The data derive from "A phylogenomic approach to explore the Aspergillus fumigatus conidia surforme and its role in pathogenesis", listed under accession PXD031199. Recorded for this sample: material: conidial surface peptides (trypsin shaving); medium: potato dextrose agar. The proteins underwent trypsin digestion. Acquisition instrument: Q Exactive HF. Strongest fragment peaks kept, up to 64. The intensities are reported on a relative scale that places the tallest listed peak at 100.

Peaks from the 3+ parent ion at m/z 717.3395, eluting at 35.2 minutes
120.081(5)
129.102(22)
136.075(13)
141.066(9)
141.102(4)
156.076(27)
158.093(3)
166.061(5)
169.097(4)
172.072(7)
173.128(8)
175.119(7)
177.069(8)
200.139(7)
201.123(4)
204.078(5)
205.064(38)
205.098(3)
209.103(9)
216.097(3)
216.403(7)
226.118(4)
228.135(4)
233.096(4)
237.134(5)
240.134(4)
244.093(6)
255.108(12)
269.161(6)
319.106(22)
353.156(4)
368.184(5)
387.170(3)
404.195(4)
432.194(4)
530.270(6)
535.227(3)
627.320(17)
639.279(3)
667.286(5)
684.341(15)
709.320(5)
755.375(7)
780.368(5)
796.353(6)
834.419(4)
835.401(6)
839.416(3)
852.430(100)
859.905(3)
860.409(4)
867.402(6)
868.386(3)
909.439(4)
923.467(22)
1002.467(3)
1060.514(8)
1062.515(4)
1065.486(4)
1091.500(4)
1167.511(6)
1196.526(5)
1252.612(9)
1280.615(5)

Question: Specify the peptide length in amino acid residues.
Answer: It has 21 residues.

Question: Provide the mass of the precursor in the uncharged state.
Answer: Using (m/z − 1.00728) × 3, the mass is 2148.997 Da.

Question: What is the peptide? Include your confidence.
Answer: M(+15.99)GNLSLNESQHAPAGPPSNGR
ID confidence: 0.99

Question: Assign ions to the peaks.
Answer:
141.066,b2-CH4SO
141.102,int(AP-CO)
158.093,y1-NH3
169.097,int(AP)
172.072,int(GN)
173.128,int(LS-CO)
175.119,y1
177.069,a2
200.139,int(NL-CO)
201.123,int(LS)
205.064,b2
209.103,int(HA)
216.097,int(SQ)
226.118,int(PAG)
228.135,int(NL)
240.134,int(APA)
244.093,int(NE)
255.108,b3-CH4SO
319.106,b3
353.156,int(SQH)
404.195,a4
432.194,b4
530.270,y5
627.320,y6
684.341,y7
755.375,y8
834.419,y9-H2O
835.401,y9-NH3
852.430,y9
859.905,y17++
860.409,y17++ isotope
923.467,y10